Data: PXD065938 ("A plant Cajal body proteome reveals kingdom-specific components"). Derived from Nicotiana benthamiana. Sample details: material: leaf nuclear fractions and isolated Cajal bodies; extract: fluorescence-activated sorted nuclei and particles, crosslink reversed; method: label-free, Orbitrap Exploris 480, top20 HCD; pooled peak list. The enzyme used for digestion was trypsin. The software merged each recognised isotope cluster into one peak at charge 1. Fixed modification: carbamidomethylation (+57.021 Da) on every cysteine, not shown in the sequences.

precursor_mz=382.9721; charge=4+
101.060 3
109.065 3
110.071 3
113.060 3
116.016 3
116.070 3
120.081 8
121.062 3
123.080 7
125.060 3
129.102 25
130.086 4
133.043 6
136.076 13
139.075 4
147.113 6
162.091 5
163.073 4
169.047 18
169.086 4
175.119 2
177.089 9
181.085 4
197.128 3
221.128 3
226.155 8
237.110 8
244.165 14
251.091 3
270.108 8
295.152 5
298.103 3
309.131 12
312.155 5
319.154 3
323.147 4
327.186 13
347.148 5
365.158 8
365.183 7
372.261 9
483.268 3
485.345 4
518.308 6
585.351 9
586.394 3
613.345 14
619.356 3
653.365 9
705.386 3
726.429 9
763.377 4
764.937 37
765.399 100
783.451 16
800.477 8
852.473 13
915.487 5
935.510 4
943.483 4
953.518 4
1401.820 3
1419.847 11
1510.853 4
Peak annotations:
- 129.102: y1-H2O
- 130.086: y1-NH3
- 133.043: imm C(cam)
- 136.076: imm Y
- 147.113: y1
- 162.091: a1
- 226.155: y2-H2O
- 244.165: y2
- 372.261: y3
- 485.345: y4
- 585.351: a5
- 586.394: y5
- 613.345: b5
- 726.429: b6
- 764.937: precursor²⁺
- 783.451: b7
- 915.487: a8
- 943.483: b8
Best hit: [+26.0157]-YGRPLLGCTIKPK (prob. 85%)
Monoisotopic mass: 1527.8596 Da; Mass error: -0.2 ppm; Share of listed intensity explained: 36%; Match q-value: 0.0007; Neutral mass: 1527.859 Da; Stretches of unproven order: Y1-L5